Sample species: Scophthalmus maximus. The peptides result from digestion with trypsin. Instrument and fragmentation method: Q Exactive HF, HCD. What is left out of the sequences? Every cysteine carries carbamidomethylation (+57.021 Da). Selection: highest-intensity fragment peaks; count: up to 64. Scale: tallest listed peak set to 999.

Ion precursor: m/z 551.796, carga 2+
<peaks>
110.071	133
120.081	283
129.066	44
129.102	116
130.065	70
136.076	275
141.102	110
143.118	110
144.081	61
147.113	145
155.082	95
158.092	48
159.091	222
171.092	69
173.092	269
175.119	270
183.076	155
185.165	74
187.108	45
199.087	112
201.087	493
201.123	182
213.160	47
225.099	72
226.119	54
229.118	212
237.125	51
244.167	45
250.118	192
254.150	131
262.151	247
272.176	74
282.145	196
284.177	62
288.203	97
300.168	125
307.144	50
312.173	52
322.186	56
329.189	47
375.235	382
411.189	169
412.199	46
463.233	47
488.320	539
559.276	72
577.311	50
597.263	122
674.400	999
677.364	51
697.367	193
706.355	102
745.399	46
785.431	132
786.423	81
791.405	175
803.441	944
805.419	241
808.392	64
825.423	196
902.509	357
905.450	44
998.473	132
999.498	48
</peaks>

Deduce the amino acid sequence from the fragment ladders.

Converting the precursor at m/z 551.796 (2+) to neutral mass gives 1101.577 Da.

From a start of water plus a proton (19.018), the y ions read from the C-terminal end:
y1 175.119: +156.101 = R
y2 262.151: +87.032 = S
y3 375.235: +113.084 = L/I
y4 488.320: +113.085 = L/I
y5 674.400: +186.080 = W
y6 803.441: +129.041 = E
y7 902.509: +99.068 = V
Intact peptide (MH+) less the final y ion: 200.08 = a gap (could be A + E, in either order)

The steps fix <gap 200.08>VEWLLSR, where a mass stands for residues that they leave open. Read L as L or I.

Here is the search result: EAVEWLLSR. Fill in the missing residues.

200.08 Da is EA, whose residues add up to 200.080.
Total: 1101.582 Da calculated, 1101.577 Da from the precursor.

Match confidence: 99%
Fragment matches: y1-17 at 158.092, imm(W) at 159.091, a2 at 173.092, y1 at 175.119, b2-18 at 183.076, b2 at 201.087, int. LS at 201.123, int. VE at 229.118, y2 at 262.151, b3-18 at 282.145, y5-17^2 at 329.189, y3 at 375.235, b4-18 at 411.189, y4 at 488.320, b5-18 at 597.263, y5 at 674.400, y6-18 at 785.431, y6-17 at 786.423, y6 at 803.441, y7 at 902.509